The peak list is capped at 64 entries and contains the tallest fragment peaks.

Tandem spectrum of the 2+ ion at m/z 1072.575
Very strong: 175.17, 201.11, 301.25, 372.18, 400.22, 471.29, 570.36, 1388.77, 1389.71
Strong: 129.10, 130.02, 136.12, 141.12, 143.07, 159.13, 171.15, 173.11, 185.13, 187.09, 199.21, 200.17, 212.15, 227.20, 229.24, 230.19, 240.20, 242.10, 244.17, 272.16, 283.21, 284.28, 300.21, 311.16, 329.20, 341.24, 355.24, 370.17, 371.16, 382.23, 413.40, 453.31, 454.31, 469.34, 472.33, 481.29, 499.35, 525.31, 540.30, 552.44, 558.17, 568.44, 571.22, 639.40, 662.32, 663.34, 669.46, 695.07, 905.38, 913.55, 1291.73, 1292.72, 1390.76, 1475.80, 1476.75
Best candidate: VAVTGAAVSPPLFESMELLGR - 90%
Modified residues: none
Molecular formula: C96H158N24O29S
Share of listed intensity explained: 35%
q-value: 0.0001
Protein: Glutamate--tRNA ligase (gltX, A0QUY7)
Location: 452-472
Species: Mycolicibacterium smegmatis
Stretches of unproven order: V1-A2, V3-T4, G5-A6, P11-G20
Peak identities: 175.17 = y1, 1291.73 = y11, 1388.77 = y12, 695.07 = y12²⁺, 1475.80 = y13, 171.15 = b2, 371.16 = b4, 499.35 = b6, 570.36 = b7, 669.46 = b8, 481.29 = b6-H2O, 552.44 = b7-H2O, 143.07 = a2, 242.10 = a3, 471.29 = a6, 571.22 = b7 iso1, 1292.72 = y11 iso1, 1389.71 = y12 iso1

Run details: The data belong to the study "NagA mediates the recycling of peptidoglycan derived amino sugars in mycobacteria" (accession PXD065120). The analysed material came from Mycolicibacterium smegmatis. Conditions of this sample: material: whole cells; medium: Middlebrook 7H9; time: mid-exponential phase (OD600 0.8); genotype: wild type. Peptides were produced with trypsin as the protease. Acquired on Orbitrap Fusion. Fragments were measured at unit resolution, so match them within 0.5 m/z.